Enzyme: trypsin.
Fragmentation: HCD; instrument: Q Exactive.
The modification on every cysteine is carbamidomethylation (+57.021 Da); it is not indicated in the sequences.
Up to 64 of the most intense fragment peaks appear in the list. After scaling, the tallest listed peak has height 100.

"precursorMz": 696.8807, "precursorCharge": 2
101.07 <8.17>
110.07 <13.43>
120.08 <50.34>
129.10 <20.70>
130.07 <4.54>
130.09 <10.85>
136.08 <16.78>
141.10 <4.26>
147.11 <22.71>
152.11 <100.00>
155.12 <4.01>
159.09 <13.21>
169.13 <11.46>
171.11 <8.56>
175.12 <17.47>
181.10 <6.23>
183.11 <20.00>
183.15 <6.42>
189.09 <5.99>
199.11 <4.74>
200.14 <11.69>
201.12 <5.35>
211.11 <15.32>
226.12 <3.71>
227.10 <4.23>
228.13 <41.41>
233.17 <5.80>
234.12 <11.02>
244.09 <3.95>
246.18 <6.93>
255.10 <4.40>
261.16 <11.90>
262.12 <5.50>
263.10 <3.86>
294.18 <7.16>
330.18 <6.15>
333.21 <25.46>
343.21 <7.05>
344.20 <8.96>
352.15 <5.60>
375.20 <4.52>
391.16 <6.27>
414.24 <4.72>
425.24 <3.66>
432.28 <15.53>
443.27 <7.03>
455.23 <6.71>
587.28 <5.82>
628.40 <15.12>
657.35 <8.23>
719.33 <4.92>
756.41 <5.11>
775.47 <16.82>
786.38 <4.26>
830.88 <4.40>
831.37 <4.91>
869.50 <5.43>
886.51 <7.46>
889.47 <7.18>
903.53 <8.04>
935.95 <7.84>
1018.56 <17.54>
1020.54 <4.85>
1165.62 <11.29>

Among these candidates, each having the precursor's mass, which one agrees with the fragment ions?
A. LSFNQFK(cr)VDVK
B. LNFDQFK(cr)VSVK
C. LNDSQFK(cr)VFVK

Choice B, LNFDQFK(cr)VSVK. b and y ions that find a matching peak: 3 for A, 11 for B and 4 for C.

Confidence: very high
Peak assignments:
immonium F: 120.08
b2: 228.13
y3: 333.21
y1: 147.11
y1-H2O: 129.10
y8: 1018.56
y6: 775.47
y4: 432.28
b2-NH3: 211.11
y5: 628.40
a2: 200.14
y9: 1165.62
y1-NH3: 130.09
immonium Q: 101.07
y7: 903.53
y7-NH3: 886.51
y7-H2O 2+: 443.27
y2: 246.18
internal FDQ: 391.16
internal DQFK(cr): 587.28
b3: 375.20